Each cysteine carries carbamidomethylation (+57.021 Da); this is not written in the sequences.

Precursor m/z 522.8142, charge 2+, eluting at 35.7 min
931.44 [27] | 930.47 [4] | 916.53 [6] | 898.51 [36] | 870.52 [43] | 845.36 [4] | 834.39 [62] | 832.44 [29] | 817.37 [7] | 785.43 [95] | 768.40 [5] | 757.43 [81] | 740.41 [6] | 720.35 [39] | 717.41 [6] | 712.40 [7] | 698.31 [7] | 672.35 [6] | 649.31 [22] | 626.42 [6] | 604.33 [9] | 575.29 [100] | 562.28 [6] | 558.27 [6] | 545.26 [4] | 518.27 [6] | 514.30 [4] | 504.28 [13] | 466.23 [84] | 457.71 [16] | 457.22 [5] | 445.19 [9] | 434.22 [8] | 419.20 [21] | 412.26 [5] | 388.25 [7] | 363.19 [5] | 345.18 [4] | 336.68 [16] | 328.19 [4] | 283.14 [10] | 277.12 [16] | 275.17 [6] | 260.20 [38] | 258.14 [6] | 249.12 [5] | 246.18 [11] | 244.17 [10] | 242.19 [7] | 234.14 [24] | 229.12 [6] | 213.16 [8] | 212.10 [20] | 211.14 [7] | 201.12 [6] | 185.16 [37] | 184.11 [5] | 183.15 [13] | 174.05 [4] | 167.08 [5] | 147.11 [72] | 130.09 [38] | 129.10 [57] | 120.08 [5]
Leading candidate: RFDVGPILK - very strong
PTMs: none
Precursor error: +1.0 ppm
Source protein: Methionyl-tRNA formyltransferase, mitochondrial (MTFMT, Q96DP5)
Position in protein: 181-189
Organism: Homo sapiens
Measured neutral mass: 1043.614 Da
Residues whose order the peaks leave open: R1-D3
Ions assigned: 120.08: imm. F, 129.10: y1-H2O, 130.09: y1-NH3, 147.11: y1, 242.19: y2-H2O, 260.20: y2, 336.68: b6^2, 419.20: b3, 514.30: precursor-NH3^2, 518.27: b4, 558.27: b5-NH3, 575.29: b5, 626.42: y6, 672.35: b6, 757.43: a7, 768.40: b7-NH3, 785.43: b7, 870.52: a8, 898.51: b8

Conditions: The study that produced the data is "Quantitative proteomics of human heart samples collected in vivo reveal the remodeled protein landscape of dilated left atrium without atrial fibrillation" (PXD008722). The sample was sourced from Homo sapiens. Proteins were proteolysed with trypsin. Mass spectrometer Q Exactive, fragmentation HCD.